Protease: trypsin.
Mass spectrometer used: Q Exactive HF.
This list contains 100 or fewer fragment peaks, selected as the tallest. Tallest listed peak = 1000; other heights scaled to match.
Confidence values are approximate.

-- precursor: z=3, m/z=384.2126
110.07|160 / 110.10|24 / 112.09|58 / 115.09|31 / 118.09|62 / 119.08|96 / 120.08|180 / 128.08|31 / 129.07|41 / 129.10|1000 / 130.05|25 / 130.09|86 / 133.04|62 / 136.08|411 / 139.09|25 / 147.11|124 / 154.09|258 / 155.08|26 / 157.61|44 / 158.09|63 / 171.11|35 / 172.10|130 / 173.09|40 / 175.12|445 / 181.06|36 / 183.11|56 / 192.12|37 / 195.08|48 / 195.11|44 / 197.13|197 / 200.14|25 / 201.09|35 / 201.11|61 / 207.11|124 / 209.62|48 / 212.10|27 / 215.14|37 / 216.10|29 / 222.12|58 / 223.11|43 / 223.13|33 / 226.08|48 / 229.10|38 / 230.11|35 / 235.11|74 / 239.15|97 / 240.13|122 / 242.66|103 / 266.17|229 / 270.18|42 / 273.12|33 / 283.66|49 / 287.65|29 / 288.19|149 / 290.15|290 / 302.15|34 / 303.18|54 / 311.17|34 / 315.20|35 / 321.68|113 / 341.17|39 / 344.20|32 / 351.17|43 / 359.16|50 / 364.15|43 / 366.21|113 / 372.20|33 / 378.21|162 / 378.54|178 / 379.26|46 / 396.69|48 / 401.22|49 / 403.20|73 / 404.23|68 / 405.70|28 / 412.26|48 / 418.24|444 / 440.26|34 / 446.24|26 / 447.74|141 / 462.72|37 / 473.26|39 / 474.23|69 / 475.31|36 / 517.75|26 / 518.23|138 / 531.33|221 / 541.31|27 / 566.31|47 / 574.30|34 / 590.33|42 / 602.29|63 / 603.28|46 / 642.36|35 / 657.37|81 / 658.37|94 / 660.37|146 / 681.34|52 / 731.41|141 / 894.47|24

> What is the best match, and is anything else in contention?
QKYAELKDR (confidence 99%)

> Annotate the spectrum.
112.09 is immonium R-NH3, 120.08 is b2-H2O++, 136.08 is immonium Y, 158.09 is y1-NH3, 173.09 is int AE-CO, 175.12 is y1, 201.09 is int AE, 201.11 is y3-NH3++, 207.11 is int YA-CO, 209.62 is y3++, 235.11 is int YA, 239.15 is b2-H2O, 240.13 is b2-NH3, 266.17 is y4++, 273.12 is y2-NH3, 290.15 is y2, 321.68 is y5-H2O++, 364.15 is int YAE, 366.21 is y6++, 378.21 is p-H2O+++, 378.54 is p-NH3+++, 401.22 is y3-NH3, 403.20 is b3-NH3, 418.24 is y3, 447.74 is y7++, 473.26 is b4-H2O, 474.23 is b4-NH3, 531.33 is y4, 602.29 is b5-H2O, 603.28 is b5-NH3, 642.36 is y5-H2O, 660.37 is y5, 731.41 is y6, 894.47 is y7

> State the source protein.
Laminin subunit beta-3 (LAMB3, Q13751), residues 1083 to 1091.

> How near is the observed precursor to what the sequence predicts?
Compared with the calculated m/z (384.2120), the error amounts to +1.5 ppm.

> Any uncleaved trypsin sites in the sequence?
Total missed: 2 (after K2 and K7).

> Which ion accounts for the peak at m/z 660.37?
m/z 660.37 is y5: the last 5 residues (ELKDR), charge 1+.